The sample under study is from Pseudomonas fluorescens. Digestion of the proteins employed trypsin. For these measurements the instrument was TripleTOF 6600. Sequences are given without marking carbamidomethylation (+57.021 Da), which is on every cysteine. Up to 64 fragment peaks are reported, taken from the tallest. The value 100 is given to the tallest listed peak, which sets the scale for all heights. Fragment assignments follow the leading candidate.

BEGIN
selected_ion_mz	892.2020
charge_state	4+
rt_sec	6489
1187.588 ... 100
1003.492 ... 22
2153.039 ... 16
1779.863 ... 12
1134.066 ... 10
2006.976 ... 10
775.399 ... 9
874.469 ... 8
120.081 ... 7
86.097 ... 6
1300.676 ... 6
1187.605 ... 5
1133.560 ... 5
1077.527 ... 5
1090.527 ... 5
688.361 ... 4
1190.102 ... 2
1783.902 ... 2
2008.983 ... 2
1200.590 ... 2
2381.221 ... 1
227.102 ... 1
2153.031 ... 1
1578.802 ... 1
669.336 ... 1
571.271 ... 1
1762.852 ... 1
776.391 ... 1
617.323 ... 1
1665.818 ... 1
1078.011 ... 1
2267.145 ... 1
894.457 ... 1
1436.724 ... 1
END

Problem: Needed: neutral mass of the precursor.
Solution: 3564.779 Da = 4 × (m/z − 1.00728).

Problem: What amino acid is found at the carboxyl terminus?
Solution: Arginine (R).

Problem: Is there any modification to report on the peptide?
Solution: Negative.

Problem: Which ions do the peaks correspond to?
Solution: {"y5": 617.323, "y6 +A": 688.361, "y7 +S": 775.399, "y8 +V": 874.469, "y9 +E": 1003.492, "y10 +S": 1090.527, "y11 +P": 1187.588, "y12 +L": 1300.676, "y25+++": 894.457, "b6": 571.271, "b12": 1200.590, "b13++ +H": 669.336, "b14 +V": 1436.724, "b16 +AA": 1578.802, "b17 +S": 1665.818, "b18 +N": 1779.863, "b21 +PEF": 2153.031, "b22++ +L": 1133.560, "b23++ +L": 1190.102, "b18-NH3": 1762.852, "int PE": 227.102, "Imm-L/I": 86.097, "Imm-F": 120.081, "b22++ iso1": 1134.066}

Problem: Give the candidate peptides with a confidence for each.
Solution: GGDVELAKDIAMHVAASNPEFLLPSEVSAEAIER (confident)

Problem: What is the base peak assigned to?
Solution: m/z 1187.588 is assigned as y11, that is, the last 11 residues (PSEVSAEAIER), charge 1+.

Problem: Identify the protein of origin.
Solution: Elongation factor Ts (tsf, A0A2N1EA89), residues 160 to 193.